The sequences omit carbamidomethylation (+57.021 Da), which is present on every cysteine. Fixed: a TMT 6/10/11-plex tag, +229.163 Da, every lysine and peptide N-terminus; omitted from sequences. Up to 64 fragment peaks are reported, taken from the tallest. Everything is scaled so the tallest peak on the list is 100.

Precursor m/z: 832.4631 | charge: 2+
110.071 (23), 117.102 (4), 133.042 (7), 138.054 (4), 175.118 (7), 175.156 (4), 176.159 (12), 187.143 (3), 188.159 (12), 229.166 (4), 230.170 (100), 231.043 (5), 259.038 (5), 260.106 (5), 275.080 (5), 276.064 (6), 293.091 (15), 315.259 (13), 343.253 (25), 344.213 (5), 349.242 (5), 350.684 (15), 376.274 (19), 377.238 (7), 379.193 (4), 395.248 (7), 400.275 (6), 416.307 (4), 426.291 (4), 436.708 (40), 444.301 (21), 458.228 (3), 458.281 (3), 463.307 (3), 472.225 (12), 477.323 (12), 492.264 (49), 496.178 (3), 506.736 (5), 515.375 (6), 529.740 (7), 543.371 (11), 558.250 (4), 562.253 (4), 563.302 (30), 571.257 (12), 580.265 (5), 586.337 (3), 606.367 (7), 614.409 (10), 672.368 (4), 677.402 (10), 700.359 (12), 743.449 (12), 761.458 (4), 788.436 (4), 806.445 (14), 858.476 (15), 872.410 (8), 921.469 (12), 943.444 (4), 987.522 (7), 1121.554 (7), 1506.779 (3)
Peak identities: intact tag (230.170), b1 (343.253), b2 (444.301), y1 (376.274), b6 (858.476), y5 (806.445), a1 (315.259), y2 (477.323), y6 (921.469), b5 (743.449), b3 (543.371), b4 (614.409), y4 (677.402), y8 (1121.554), b7 (987.522), y3 (606.367), a3 (515.375), y5-18 (788.436), a2 (416.307), b2-18 (426.291)
Rank 1: LTVAEN(+0.98)EAETK
Estimated probability: 0.99
Modifications: deamidation on N6; Molecular formula: C66[13C]8H124N14[15N]2O26; Theoretical neutral mass: 1662.9082 Da; Error: +2.1 ppm; Matched intensity: 44%; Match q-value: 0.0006; Organism: Homo sapiens; Measured neutral mass: 1662.912 Da; Order taken from the database: none

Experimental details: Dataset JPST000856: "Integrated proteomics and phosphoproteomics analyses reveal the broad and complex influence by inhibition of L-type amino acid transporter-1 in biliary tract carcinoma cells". The sample was obtained from Homo sapiens. Four biliary tract cancer cell lines were treated with the LAT1-specific inhibitor JPH203 to examine changes in protein expression and phosphorylation signalling. Treated and control samples of each cell line were labelled with tandem mass tags and analysed as whole proteome and as IMAC-enriched phosphoproteome, each labelled set split into several fractions. Conditions of this sample: strain: KKU-213; material: biliary tract cancer cells; extract: whole proteome. Peptides were produced with trypsin as the protease. Recorded on Q Exactive.